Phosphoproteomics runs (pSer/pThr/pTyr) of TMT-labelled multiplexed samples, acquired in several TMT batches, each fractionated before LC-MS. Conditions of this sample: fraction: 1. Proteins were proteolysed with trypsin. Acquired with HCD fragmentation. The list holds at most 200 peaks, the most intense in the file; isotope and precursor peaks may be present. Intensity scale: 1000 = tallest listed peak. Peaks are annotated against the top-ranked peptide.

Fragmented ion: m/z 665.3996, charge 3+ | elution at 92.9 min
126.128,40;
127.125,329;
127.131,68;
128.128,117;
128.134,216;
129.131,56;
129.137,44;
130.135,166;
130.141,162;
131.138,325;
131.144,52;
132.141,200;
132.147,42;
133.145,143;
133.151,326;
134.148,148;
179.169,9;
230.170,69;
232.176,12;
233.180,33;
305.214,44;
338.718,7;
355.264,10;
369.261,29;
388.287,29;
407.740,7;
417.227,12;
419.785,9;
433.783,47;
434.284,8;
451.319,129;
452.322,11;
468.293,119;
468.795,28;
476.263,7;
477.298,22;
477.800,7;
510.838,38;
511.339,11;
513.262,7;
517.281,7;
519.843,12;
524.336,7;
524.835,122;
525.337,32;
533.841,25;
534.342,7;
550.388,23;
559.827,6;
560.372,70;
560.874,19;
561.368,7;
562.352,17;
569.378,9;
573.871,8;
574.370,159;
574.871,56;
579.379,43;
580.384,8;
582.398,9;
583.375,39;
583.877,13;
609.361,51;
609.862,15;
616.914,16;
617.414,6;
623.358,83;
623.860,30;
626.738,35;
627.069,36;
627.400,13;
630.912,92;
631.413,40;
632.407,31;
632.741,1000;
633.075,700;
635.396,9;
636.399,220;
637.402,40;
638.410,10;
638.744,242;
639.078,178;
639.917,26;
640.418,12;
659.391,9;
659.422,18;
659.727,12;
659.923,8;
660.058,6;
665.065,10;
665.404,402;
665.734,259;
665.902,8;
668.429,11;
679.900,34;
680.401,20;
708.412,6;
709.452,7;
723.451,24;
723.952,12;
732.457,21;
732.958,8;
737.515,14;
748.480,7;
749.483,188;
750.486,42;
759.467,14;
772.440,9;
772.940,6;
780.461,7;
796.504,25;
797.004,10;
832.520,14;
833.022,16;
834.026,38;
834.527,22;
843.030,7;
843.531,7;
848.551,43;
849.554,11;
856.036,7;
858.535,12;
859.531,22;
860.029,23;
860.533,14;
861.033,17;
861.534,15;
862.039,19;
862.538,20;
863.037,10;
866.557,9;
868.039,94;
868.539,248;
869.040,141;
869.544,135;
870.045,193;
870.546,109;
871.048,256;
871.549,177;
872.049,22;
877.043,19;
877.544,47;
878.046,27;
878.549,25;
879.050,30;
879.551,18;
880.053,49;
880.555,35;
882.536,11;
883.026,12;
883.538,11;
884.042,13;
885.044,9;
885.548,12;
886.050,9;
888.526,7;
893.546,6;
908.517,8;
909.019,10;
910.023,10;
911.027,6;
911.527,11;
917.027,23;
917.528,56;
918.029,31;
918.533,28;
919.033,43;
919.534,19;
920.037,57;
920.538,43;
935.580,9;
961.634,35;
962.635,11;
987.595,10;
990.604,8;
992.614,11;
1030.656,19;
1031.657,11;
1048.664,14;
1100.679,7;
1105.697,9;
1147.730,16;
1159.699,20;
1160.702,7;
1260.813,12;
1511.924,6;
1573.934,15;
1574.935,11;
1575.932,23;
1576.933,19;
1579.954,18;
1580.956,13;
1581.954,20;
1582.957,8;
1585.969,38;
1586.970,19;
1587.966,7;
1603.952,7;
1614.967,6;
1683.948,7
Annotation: 451.32 -> y1 +K(tmtpro), 579.38 -> y2 +Q, 636.40 -> y3 +G, 749.48 -> y4 +L, 848.55 -> y5 +V, 961.63 -> y6 +L, 737.52 -> b1 +(tmtpro)-K(tmtpro), 369.26 -> b1²⁺, 866.56 -> b2 +E, 433.78 -> b2²⁺, 517.28 -> b3²⁺ +S(ph), 623.36 -> b5²⁺ +LV, 679.90 -> b6²⁺ +L, 708.41 -> b7²⁺ +G, 772.44 -> b8²⁺ +Q, 561.37 -> y2-H2O, 562.35 -> y2-NH3, 732.46 -> y4-NH3, 1030.66 -> y7-H3PO4, 1159.70 -> y8-H3PO4, 935.58 -> b3-H3PO4, 468.29 -> b3-H3PO4²⁺, 1048.66 -> b4-H3PO4, 524.84 -> b4-H3PO4²⁺, 1147.73 -> b5-H3PO4, 574.37 -> b5-H3PO4²⁺, 1260.81 -> b6-H3PO4, 630.91 -> b6-H3PO4²⁺, 659.42 -> b7-H3PO4²⁺, 723.45 -> b8-H3PO4²⁺, 632.74 -> precursor-H3PO4³⁺, 659.39 -> precursor-H2O³⁺, 659.73 -> precursor-NH3³⁺, 665.40 -> precursor³⁺, 305.21 -> cleaved tag, 126.13 -> reporter ion, 127.13 -> reporter ion, 127.13 -> reporter ion, 128.13 -> reporter ion, 128.13 -> reporter ion, 129.13 -> reporter ion, 129.14 -> reporter ion, 130.14 -> reporter ion, 130.14 -> reporter ion, 131.14 -> reporter ion, 131.14 -> reporter ion, 132.14 -> reporter ion, 132.15 -> reporter ion, 133.15 -> reporter ion, 133.15 -> reporter ion, 134.15 -> reporter ion, 434.28 -> b2²⁺+i, 452.32 -> y1+i, 468.80 -> b3-H3PO4²⁺+i, 525.34 -> b4-H3PO4²⁺+i, 574.87 -> b5-H3PO4²⁺+i, 580.38 -> y2+i, 623.86 -> b5²⁺+i, 631.41 -> b6-H3PO4²⁺+i, 633.08 -> precursor-H3PO4³⁺+i, 637.40 -> y3+i, 638.41 -> y3+2i, 659.92 -> b7-H3PO4²⁺+i, 660.06 -> precursor-NH3³⁺+i, 665.73 -> precursor³⁺+i, 680.40 -> b6²⁺+i, 723.95 -> b8-H3PO4²⁺+i, 750.49 -> y4+i, 772.94 -> b8²⁺+i, 849.55 -> y5+i, 962.64 -> y6+i, 1031.66 -> y7-H3PO4+i, 1160.70 -> y8-H3PO4+i
Proposed sequence: (tmtpro)-K(tmtpro)ES(ph)LVLGQK(tmtpro)
Probability correct: 0.99
PTMs: a TMTpro tag on the N-terminus, a TMTpro tag on K1, phosphorylation on S3 and a TMTpro tag on K9; Formula: C68[13C]21H156N15[15N]6O26P; Precursor mass error: -1.2 ppm; Explained intensity: 64%; Residues the ladder does not order: none